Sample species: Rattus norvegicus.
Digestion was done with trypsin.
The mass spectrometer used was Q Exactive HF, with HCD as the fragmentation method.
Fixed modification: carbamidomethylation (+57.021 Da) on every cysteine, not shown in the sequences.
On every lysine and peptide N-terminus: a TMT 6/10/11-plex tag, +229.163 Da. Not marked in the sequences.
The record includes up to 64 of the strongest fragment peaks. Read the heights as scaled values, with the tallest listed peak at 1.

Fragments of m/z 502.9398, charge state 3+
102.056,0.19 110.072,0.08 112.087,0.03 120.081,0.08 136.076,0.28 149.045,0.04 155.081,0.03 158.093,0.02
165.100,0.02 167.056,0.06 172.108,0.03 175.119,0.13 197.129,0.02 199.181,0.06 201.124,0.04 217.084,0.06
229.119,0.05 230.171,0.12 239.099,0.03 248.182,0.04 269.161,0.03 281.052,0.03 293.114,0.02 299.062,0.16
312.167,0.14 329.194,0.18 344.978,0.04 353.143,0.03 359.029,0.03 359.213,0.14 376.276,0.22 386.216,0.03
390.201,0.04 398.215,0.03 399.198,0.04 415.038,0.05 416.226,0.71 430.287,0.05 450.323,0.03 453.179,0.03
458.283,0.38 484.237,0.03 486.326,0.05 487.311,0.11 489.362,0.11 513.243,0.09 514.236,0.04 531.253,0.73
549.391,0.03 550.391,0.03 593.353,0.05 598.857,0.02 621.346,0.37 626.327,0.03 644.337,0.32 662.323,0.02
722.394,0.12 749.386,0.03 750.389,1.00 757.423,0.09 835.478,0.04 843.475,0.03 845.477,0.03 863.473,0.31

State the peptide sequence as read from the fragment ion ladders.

A precursor at m/z 502.9398 with charge 3+ means a neutral mass of 1505.798 Da.

The y ladder begins at 19.018 (water plus a proton) and is read from the C-terminus:
y1 175.119: +156.101 = R
y3 329.194: +154.075 = a gap, perhaps G + P
y4 416.226: +87.032 = S
y5 531.253: +115.027 = D
y6 644.337: +113.084 = L/I
y7 757.423: +113.086 = L/I
Delta mass, final y ion to intact peptide (MH+): 749.38 = a gap of unknown composition

b ladder (N-terminus first), start = proton (1.007):
b1 359.213: +358.206 = E with the terminal +229.16
b2 458.283: +99.070 = V
b3 621.346: +163.063 = Y
b4 750.389: +129.043 = E
b5 863.473: +113.084 = L/I

From these steps alone: EVYELLDS{154.075}R. L stands for leucine or isoleucine, which have the same mass.

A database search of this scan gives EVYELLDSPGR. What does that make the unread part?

- PG: calculated 154.074, observed 154.075
Peptide mass: 1505.793 Da (calculated).

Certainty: 99%
Fragment assignments:
  750.389 b4
  531.253 y5
  416.226 y4
  458.283 b2
  621.346 b3
  644.337 y6
  863.473 b5
  136.076 Imm-Y
  102.056 Imm-E
  329.194 y3
  312.167 y3-NH3
  359.213 b1
  175.119 y1
  722.394 a4
  230.171 intact tag
  757.423 y7
  513.243 y5-H2O
  593.353 a3
  229.119 int. LD
  430.287 a2
  835.478 a5
  399.198 y4-NH3
  201.124 int. LD-CO
  626.327 y6-H2O
  398.215 y4-H2O
  112.087 Imm-R-NH3
  155.081 int. PG
  158.093 y1-NH3
  165.100 y3^2+
  293.114 int. YE